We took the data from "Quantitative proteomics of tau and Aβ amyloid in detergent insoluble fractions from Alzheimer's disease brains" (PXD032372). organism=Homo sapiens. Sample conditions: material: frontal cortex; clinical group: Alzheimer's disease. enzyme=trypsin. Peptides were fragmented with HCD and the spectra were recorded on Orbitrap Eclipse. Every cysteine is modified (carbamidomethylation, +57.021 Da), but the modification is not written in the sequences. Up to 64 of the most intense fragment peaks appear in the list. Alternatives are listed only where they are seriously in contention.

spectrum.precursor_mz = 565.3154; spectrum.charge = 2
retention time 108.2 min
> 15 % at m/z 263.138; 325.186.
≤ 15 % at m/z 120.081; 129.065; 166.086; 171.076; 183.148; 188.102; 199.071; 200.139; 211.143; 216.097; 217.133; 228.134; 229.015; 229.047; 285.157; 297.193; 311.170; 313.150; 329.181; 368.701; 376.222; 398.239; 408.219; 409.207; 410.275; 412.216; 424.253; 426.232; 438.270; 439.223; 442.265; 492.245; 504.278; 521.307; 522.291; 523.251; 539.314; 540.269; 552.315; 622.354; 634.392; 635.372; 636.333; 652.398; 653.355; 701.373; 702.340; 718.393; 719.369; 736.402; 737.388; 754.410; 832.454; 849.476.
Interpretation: TNPLNITLPF
Reliability: almost certain
Precursor error: -1.5 ppm; Bonds covered: 8 of 9; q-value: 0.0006; Protein: Heat shock 70 kDa protein 12A (HSPA12A, O43301); Protein positions: 398-407; Organism: Homo sapiens; Neutral mass: 1128.616 Da; Termini: one end was not made by the enzyme
Peak labels: 120.081 -> imm F, 166.086 -> y1, 183.148 -> internal PL-CO, 188.102 -> a2, 199.071 -> b2-NH3, 200.139 -> internal LN-CO, 211.143 -> internal PL, 216.097 -> b2, 228.134 -> internal LN, 263.138 -> y2, 285.157 -> a3, 311.170 -> internal NIT-H2O, 313.150 -> b3, 325.186 -> internal NPL, 329.181 -> internal NIT, 376.222 -> y3, 398.239 -> a4, 408.219 -> b4-H2O, 409.207 -> b4-NH3, 426.232 -> b4, 438.270 -> internal PLNI, 442.265 -> internal LNIT, 523.251 -> b5-NH3, 539.314 -> internal PLNIT, 540.269 -> b5, 636.333 -> b6-NH3, 652.398 -> internal PLNITL, 653.355 -> b6, 736.402 -> b7-H2O, 737.388 -> b7-NH3, 754.410 -> b7, 849.476 -> b8-H2O